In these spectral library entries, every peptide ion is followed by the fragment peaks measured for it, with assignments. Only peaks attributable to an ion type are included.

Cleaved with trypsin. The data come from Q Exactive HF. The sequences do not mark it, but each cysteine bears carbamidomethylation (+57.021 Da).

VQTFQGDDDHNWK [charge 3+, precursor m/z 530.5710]
110.072,182 "immonium H"
120.081,889 "immonium F"
129.102,426 "y1-H2O"
130.086,346 "y1-NH3"
147.113,494 "y1"
159.092,123 "immonium W"
186.088,99 "int(QG)"
211.107,312 "b2-NH3"
221.128,1000 "int(TF-CO)"
228.134,368 "b2"
249.123,144 "int(TF)"
252.109,104 "int(HN)"
276.134,131 "int(FQ)"
333.191,159 "y2"
447.234,215 "y3"
493.703,134 "y8 2+"
548.725,142 "y9-H2O 2+"
549.217,384 "y9-NH3 2+"
584.292,223 "y4"
699.319,101 "y5"
814.345,104 "y6"
986.394,434 "y8"
1097.427,261 "y9-NH3"
Match confidence: confident